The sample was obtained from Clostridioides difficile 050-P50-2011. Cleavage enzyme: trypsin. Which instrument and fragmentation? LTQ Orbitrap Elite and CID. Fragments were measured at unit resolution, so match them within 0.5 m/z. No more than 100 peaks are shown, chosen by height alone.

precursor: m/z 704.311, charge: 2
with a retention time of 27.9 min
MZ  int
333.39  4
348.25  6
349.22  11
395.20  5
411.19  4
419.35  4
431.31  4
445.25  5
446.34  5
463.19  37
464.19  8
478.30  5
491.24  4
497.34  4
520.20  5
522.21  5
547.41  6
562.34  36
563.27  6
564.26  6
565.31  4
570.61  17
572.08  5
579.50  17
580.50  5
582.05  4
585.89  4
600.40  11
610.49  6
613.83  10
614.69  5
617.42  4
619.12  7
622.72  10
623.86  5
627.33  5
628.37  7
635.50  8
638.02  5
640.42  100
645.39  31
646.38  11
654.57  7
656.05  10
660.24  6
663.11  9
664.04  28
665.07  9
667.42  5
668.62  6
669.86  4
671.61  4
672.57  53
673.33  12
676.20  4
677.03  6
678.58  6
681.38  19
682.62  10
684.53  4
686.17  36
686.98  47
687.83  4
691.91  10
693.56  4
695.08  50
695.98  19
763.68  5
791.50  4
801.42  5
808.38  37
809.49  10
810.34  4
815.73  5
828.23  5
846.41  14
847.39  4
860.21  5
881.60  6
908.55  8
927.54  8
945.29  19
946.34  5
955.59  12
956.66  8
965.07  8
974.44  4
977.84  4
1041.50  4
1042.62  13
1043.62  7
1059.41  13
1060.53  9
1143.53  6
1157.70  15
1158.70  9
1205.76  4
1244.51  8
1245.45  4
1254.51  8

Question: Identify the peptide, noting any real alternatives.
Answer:
1. YSDSM(ox)VM(ox)VNTTK (confidence 0.99)

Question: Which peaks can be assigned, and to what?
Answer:
ion	m/z
y3	349.22
y4	463.19
y5	562.34
y7	808.38
y8	955.59
y9	1042.62
y10	1157.70
y10^2+	579.50
y11^2+	622.72
b5	600.40
b7	846.41
b8	945.29
b9	1059.41
y4-H2O	445.25
y7-NH3	791.50
b3-H2O	348.25
b6-H2O	681.38
b7-H2O	828.23
b9-H2O	1041.50
b10-NH3	1143.53
y11 or b11-NH3	1244.51
p-H2O^2+	695.08
y4 isotope	464.19
y5 isotope	563.27
y7 isotope	809.49
b7 isotope	847.39
b8 isotope	946.34
y8 isotope	956.66
y9 isotope	1043.62
b9 isotope	1060.53
y10 isotope	1158.70